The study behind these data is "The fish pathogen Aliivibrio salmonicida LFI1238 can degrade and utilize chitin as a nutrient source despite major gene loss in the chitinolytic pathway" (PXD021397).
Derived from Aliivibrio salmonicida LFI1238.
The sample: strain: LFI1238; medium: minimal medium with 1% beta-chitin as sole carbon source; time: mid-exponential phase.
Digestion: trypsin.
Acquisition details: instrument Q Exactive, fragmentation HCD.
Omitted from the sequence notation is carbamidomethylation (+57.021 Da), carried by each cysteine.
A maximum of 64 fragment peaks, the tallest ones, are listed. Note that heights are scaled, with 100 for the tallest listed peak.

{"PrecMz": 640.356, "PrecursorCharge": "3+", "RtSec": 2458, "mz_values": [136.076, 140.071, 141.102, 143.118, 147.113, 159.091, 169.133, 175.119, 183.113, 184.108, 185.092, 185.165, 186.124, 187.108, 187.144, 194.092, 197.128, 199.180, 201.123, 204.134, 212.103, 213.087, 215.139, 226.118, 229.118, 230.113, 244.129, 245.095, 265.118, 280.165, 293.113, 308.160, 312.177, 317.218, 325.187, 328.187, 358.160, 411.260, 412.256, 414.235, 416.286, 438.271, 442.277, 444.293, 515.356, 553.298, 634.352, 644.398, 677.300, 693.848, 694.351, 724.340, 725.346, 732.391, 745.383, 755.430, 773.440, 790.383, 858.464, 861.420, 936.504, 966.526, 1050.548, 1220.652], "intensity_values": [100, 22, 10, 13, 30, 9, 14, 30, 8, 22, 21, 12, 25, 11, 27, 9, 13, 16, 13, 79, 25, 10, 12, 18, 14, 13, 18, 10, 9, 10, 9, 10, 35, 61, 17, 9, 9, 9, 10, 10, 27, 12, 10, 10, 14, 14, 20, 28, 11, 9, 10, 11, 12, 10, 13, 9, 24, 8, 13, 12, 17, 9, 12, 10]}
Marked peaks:
m/z 136.076: Imm-Y
m/z 147.113: y(1)
m/z 186.124: y(2)-H2O
m/z 187.108: y(2)-NH3
m/z 187.144: int(TL-CO)
m/z 197.128: int(TL-H2O)
m/z 201.123: int(ID-CO)
m/z 204.134: y(2)
m/z 212.103: b(2)-H2O
m/z 213.087: b(2)-NH3
m/z 215.139: int(TL)
m/z 229.118: int(ID)
m/z 230.113: b(2)
m/z 244.129: int(DK)
m/z 265.118: int(YE-CO)
m/z 293.113: int(YE)
m/z 317.218: y(3)
m/z 325.187: b(3)-H2O
m/z 328.187: int(EVV)
m/z 358.160: int(EEV)
m/z 414.235: int(IDKG)
m/z 416.286: y(4)
m/z 438.271: b(4)-H2O
m/z 515.356: y(5)
m/z 553.298: b(5)-H2O
m/z 634.352: precursor-H2O³⁺
m/z 644.398: y(6)
m/z 693.848: b(12)-H2O²⁺
m/z 694.351: b(12)-H2O²⁺ isotope
m/z 732.391: y(13)²⁺
m/z 755.430: y(7)-H2O
m/z 773.440: y(7)
m/z 858.464: b(15)²⁺
m/z 936.504: y(8)
m/z 966.526: b(9)-NH3
m/z 1050.548: y(9)
m/z 1220.652: y(11)
Best match: QTLIDKGLNYEEVVLGK [near certain]
Modifications: none
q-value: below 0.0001
Protein's organism: Aliivibrio salmonicida
Neutral mass: 1918.046 Da
Order taken from the database: Q1-T2, D5-K6, G7-L8